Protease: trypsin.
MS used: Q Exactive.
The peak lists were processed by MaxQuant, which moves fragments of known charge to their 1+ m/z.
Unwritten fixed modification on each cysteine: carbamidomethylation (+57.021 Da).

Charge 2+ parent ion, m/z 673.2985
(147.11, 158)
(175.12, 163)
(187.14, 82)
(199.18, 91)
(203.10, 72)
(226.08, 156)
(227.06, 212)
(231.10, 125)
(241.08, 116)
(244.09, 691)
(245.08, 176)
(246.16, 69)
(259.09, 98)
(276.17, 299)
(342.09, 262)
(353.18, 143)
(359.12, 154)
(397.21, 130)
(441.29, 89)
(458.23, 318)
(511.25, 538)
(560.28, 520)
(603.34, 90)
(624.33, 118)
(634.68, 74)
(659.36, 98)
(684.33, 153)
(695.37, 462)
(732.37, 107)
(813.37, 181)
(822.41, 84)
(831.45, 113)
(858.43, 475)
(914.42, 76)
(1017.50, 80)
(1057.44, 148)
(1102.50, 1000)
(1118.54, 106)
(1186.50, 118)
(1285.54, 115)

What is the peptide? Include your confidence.
* DQDEYAINSYK [99%]

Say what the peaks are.
y9 = 1102.50, b2 = 244.09, y4 = 511.25, y7 = 858.43, y6 = 695.37, b3-NH3 = 342.09, b2-NH3 = 227.06, DE internal = 245.08, y1 = 147.11, b2-H2O = 226.08, b3 = 359.12, y3 = 397.21, y5 = 624.33

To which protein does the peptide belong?
Acetyl-CoA acetyltransferase homolog, mitochondrial (kat-1, Q22100), residues 192 to 202.